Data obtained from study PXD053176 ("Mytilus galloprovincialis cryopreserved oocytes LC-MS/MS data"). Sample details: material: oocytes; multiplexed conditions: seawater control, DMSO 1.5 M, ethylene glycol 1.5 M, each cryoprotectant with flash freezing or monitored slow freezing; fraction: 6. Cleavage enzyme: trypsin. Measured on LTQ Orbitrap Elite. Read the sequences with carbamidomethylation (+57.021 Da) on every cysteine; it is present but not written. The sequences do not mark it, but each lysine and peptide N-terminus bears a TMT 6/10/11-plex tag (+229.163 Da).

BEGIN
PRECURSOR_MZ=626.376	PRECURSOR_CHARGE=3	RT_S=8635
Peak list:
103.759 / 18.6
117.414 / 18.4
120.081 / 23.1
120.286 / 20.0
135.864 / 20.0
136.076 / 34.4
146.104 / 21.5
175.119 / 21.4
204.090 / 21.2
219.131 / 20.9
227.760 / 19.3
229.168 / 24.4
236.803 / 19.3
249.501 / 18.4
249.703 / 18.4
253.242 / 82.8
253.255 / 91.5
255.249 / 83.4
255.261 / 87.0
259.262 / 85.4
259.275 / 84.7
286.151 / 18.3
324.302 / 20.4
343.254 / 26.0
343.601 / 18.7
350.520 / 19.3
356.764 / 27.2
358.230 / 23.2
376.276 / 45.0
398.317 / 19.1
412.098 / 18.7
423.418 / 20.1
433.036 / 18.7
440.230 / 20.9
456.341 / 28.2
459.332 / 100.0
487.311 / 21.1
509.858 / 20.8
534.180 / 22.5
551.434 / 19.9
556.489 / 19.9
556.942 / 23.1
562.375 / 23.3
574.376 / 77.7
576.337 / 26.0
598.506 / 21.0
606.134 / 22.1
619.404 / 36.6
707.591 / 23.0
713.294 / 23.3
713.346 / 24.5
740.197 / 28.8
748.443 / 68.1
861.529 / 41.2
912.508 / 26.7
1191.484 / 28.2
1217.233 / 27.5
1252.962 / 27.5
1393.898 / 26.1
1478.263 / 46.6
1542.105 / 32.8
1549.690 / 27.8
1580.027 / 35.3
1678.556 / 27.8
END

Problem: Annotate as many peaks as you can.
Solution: y1 +K 376.276 | y3 +PT 574.376 | b1 +I 343.254 | b2 +I 456.341 | b3 +Y 619.404 | b4 +E 748.443 | b5 +L 861.529 | imm Y 136.076

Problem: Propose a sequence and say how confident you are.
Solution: IIYELNNTIPTK, probability 99%

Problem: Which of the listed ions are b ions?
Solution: b1, b2, b3, b4 and b5.

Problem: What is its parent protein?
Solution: Protein MIX23 (MGAL_10B012908, A0A8B6G180), residues 257 to 268.

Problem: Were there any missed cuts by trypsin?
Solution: There are none.

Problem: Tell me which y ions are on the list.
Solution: y1 and y3.